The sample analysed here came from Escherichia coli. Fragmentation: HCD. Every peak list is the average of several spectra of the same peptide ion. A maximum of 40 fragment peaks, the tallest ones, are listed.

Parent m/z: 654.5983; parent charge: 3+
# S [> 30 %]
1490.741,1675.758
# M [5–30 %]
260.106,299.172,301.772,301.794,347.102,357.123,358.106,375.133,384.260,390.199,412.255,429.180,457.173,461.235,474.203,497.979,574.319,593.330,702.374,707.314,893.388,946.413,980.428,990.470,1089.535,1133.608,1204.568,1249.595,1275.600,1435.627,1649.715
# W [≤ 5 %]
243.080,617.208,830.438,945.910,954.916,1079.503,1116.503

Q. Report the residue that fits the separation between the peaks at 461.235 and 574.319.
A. Observed difference: 113.084. Matching residue: leucine or isoleucine (L/I). Residue mass: 113.084.

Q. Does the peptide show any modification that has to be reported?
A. Yes, modified as follows: carbamidomethylation on C5 and phosphorylation on T6.

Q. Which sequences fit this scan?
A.
#1 QMDVC[+57.0215]T[+79.9663]DVCQQIAGGEK, secure

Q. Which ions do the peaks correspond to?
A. 243.080 -> b2-NH3, 260.106 -> b2, 299.172 -> int. IAGG, 357.123 -> b3-H2O, 358.106 -> b3-NH3, 375.133 -> b3, 390.199 -> y4, 457.173 -> b4-NH3, 461.235 -> y5, 474.203 -> b4, 574.319 -> y6, 617.208 -> b5-NH3, 702.374 -> y7, 830.438 -> y8

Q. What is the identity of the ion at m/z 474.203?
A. Assignment for m/z 474.203: b4, i.e. the first 4 residues (QMDV), charge 1+.

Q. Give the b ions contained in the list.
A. b2, b3 and b4.

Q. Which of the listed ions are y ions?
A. y4, y5, y6, y7 and y8.